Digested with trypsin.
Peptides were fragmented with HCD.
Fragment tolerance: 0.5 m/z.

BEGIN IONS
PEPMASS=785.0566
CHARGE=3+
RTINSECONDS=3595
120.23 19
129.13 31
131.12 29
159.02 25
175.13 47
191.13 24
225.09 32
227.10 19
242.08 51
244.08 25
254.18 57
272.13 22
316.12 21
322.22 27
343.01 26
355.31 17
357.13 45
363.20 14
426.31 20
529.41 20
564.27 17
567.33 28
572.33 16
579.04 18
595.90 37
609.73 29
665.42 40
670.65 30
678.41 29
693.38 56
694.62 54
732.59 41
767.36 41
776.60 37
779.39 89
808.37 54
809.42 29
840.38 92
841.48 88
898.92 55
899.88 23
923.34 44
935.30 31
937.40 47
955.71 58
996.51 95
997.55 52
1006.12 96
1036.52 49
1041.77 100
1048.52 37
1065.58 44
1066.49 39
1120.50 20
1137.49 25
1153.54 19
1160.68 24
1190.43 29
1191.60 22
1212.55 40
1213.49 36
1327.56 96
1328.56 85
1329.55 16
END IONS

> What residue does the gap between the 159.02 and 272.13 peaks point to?
The observed gap, 113.11, agrees with the residue mass of leucine or isoleucine (L/I), 113.08.

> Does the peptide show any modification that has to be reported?
No, there is none to report.

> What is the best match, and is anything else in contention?
GTLATLDKTFDGHGVFFANGER - firm, 99%

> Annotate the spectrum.
120.23 [immonium F], 131.12 [a2], 159.02 [b2], 175.13 [y1], 244.08 [a3], 254.18 [b3-H2O], 272.13 [b3], 343.01 [b4 or y3-H2O], 426.31 [b5-H2O], 529.41 [a6 or y5-NH3], 567.33 [y10++], 595.90 [y11++], 693.38 [y6], 732.59 [y20+++], 779.39 [precursor-H2O+++], 840.38 [y7], 898.92 [y16++], 955.71 [y17++], 996.51 [y9], 997.55 [y9 isotope], 1006.12 [y18++], 1041.77 [y19++], 1048.52 [b10], 1190.43 [y11], 1191.60 [y11 isotope]

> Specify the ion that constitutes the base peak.
m/z 1041.77 is assigned as y19++, that is, the last 19 residues (ATLDKTFDGHGVFFANGER), charge 2+.